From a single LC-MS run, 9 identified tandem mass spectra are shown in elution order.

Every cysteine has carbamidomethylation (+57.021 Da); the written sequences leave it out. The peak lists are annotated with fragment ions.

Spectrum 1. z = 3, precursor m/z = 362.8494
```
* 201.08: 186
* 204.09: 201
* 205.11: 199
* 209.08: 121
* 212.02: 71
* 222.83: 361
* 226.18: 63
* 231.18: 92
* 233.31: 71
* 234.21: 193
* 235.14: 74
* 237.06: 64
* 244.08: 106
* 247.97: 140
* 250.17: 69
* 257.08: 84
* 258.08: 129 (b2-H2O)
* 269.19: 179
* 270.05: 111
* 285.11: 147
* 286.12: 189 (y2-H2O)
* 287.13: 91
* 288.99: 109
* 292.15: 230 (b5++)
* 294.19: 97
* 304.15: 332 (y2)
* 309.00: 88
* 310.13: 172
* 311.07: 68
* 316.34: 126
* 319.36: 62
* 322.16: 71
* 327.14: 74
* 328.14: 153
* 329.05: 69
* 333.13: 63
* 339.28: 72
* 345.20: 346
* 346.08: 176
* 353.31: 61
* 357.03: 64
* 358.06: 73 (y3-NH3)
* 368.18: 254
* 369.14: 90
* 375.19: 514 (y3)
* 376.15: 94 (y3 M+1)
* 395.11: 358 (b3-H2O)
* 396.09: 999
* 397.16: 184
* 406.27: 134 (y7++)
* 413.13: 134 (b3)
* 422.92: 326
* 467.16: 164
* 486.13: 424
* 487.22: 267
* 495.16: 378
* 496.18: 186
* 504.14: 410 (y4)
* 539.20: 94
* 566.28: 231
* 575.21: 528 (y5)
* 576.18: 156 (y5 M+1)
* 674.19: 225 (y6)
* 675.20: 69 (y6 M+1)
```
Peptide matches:
#1 QFHVAEAER (very strong)
Modifications: none | Calculated mass: 1085.5254 Da | Neutral mass: 1085.526 Da

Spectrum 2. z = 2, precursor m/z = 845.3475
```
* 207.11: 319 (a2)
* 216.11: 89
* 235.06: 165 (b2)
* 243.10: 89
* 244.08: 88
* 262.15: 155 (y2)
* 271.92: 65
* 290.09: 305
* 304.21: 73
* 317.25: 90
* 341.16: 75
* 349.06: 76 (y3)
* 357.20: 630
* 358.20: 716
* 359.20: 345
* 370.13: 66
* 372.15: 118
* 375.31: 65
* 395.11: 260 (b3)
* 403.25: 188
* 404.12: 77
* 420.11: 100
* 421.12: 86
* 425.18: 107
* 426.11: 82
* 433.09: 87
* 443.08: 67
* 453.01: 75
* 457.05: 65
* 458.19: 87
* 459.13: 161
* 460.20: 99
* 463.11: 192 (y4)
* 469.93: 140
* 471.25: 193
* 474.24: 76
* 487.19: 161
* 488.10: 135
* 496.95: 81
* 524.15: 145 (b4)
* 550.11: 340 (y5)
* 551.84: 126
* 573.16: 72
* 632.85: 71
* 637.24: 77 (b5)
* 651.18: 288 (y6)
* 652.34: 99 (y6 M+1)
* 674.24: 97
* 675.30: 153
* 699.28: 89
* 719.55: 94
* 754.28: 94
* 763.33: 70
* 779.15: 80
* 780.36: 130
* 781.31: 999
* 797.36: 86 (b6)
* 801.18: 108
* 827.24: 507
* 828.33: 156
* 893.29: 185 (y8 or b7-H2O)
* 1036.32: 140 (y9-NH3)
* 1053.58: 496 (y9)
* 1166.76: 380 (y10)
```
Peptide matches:
#1 AYCELCNQTSNSDK (very strong)
Modifications: only the fixed ones | Calculated mass: 1688.6770 Da | Neutral mass: 1688.680 Da

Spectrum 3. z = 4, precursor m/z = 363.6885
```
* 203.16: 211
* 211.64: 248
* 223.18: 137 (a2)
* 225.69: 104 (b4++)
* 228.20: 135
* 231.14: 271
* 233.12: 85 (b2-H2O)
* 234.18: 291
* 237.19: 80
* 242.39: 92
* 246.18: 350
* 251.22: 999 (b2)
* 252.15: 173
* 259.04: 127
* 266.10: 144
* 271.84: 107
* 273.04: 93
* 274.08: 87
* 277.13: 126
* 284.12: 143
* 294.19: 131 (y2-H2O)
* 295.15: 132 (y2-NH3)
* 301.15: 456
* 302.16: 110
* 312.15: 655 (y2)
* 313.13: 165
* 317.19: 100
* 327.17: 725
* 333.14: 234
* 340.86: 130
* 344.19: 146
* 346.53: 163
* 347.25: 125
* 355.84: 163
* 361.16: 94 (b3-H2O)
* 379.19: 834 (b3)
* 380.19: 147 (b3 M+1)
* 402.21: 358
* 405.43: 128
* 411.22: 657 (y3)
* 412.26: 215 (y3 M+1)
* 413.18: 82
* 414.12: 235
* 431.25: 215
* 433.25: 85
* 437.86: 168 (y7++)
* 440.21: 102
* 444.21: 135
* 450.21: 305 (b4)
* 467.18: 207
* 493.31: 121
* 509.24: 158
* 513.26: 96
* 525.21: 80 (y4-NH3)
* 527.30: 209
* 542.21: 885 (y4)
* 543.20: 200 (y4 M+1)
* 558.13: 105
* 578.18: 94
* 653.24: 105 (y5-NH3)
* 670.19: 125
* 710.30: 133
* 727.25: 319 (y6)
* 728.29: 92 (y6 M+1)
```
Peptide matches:
#1 LHQAQFGQMVHR (very strong)
Modifications: none | Calculated mass: 1450.7252 Da | Neutral mass: 1450.725 Da

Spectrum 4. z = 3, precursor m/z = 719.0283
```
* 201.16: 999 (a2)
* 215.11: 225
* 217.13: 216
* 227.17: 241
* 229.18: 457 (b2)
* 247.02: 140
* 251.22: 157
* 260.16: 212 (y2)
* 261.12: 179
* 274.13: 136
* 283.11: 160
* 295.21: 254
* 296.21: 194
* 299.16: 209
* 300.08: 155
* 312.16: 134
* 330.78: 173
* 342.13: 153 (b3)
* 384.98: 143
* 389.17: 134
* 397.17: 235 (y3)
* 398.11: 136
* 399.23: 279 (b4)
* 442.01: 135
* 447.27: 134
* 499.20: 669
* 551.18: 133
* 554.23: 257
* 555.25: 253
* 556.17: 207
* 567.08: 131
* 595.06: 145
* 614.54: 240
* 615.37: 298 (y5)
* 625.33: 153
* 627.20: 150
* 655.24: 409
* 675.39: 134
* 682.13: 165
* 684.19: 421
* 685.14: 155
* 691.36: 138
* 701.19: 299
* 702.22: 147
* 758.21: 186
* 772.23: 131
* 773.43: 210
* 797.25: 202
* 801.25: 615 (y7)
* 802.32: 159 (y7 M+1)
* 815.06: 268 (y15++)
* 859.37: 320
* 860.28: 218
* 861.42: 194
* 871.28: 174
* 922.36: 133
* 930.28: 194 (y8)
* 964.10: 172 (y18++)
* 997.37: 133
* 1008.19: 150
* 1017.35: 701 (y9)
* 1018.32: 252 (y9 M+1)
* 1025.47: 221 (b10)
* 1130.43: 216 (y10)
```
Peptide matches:
#1 EVIGKPANTDISEGESMHLK (very strong)
Modifications: none | Calculated mass: 2154.0627 Da | Neutral mass: 2154.063 Da

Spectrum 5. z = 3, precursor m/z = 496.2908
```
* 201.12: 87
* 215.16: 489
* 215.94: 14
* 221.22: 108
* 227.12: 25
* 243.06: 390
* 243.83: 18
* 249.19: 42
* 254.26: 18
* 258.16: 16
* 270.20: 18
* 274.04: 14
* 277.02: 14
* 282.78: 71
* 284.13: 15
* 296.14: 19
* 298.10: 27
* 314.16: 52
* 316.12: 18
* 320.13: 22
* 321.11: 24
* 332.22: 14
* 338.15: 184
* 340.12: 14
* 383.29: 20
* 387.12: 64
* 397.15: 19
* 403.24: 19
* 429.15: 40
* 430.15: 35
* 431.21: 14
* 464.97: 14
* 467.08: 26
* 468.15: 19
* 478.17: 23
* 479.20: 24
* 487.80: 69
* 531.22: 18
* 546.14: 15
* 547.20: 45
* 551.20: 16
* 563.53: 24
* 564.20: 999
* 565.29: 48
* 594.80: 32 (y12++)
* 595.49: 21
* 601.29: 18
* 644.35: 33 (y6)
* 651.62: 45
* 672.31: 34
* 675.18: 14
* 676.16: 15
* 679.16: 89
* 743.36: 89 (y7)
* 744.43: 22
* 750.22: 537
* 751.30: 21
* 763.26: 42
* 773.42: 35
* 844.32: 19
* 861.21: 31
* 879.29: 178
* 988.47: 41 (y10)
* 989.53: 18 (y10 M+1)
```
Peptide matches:
#1 GQISLGSTVIQAGKK (strong)
Modifications: none | Calculated mass: 1485.8515 Da | Neutral mass: 1485.851 Da

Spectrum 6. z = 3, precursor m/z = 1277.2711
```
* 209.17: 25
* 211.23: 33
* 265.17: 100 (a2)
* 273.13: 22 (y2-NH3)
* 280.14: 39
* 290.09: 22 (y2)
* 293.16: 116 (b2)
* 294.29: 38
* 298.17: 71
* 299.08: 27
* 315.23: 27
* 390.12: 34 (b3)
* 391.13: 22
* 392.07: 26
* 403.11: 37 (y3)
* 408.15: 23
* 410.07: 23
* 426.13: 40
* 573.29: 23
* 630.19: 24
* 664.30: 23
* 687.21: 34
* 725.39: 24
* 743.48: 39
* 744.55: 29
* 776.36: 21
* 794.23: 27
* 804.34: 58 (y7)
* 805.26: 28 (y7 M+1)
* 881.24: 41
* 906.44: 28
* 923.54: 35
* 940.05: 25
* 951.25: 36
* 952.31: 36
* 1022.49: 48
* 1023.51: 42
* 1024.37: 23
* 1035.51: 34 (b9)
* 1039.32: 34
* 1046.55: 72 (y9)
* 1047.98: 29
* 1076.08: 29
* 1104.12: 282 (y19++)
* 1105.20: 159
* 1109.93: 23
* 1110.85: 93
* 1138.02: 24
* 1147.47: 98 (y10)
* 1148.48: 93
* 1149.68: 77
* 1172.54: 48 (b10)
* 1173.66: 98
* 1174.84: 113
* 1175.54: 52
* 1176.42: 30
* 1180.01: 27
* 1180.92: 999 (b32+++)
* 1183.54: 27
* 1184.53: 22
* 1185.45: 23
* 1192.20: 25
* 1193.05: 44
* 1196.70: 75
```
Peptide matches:
#1 YEPLSQGFLHAAPPDIYRNPDDADTLESANEIDR (strong)
Modifications: none | Calculated mass: 3828.7867 Da | Neutral mass: 3828.791 Da

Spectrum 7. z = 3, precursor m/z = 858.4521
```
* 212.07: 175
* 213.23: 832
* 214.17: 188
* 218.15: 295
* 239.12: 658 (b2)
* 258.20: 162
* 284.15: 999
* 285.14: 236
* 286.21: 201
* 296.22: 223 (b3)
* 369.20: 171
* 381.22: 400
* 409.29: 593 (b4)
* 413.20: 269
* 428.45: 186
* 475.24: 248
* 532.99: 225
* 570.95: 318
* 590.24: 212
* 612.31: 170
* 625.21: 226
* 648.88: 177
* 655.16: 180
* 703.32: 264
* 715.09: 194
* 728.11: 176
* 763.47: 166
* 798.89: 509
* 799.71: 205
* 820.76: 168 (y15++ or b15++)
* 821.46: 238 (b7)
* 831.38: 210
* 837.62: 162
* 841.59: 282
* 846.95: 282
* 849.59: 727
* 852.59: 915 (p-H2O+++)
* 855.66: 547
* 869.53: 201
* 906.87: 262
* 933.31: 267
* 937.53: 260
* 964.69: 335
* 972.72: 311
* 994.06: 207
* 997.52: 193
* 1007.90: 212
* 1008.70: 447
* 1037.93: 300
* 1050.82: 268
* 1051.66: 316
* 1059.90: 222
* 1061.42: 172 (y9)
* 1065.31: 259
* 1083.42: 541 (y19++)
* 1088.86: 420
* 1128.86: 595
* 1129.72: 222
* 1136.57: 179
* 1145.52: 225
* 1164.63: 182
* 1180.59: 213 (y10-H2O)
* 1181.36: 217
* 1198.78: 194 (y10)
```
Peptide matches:
#1 HTGLPWELGLAEAHQTLM(+15.99)LNGLR (strong)
Modifications: oxidation on M18 | Calculated mass: 2572.3220 Da | Neutral mass: 2572.334 Da

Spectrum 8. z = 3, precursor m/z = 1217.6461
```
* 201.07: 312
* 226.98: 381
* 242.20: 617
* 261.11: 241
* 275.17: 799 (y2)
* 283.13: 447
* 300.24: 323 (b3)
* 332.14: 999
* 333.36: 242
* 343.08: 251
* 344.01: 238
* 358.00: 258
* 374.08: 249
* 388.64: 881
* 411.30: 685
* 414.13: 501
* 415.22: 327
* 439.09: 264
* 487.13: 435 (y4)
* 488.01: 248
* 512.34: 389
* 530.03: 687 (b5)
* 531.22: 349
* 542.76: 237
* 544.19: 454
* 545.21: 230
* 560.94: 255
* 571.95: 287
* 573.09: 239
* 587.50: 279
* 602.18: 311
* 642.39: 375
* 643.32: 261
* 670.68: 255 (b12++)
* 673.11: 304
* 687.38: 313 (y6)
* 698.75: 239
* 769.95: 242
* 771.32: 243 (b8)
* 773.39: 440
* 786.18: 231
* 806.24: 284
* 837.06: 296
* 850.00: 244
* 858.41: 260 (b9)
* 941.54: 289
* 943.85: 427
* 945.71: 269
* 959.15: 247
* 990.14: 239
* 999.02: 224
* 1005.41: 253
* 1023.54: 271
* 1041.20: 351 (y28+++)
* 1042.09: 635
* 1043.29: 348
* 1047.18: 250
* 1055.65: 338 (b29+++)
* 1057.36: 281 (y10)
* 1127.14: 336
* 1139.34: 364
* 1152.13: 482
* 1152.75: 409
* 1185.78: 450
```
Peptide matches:
#1 VVTDDIGASYYRPEMPNAKPEFIDALATVVLKK (strong)
Modifications: none | Calculated mass: 3649.9066 Da | Neutral mass: 3649.916 Da

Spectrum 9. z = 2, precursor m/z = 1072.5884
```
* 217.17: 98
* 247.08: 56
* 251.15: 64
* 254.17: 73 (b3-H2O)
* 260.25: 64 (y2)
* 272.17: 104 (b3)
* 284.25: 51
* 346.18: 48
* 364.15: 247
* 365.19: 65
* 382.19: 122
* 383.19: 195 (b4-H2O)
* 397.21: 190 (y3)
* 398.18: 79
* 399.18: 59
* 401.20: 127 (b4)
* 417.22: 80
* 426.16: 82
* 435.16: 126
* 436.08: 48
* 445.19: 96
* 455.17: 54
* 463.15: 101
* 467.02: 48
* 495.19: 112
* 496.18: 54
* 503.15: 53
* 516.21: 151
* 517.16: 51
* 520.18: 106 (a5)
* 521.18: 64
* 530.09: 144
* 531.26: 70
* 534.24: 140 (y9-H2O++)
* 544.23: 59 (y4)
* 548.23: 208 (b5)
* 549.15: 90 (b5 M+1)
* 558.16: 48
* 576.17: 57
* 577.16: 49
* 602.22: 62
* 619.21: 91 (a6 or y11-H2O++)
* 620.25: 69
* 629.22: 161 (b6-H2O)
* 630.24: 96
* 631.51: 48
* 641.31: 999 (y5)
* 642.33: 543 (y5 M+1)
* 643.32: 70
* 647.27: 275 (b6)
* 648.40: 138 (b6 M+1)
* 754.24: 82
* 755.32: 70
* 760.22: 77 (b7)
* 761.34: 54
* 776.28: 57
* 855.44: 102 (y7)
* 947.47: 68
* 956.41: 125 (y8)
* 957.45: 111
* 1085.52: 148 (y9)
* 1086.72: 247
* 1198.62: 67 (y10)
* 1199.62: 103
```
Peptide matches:
#1 ALSEFVIEGIETTIPFHLK (very strong)
Modifications: none | Calculated mass: 2143.1565 Da | Neutral mass: 2143.162 Da

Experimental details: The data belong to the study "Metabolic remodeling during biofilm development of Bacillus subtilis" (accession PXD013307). The material is from Bacillus subtilis subsp. subtilis NCIB 3610 = ATCC 6051 = DSM 10. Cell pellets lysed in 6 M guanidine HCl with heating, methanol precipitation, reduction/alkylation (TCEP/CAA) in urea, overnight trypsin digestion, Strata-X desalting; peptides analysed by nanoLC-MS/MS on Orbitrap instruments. Experimental condition: strain: NCIB 3610; material: pellicle biofilm cells; time: 28 h. Protease: trypsin. Fragmentation = HCD. Fragment masses are of low resolution, good to about 0.5 m/z.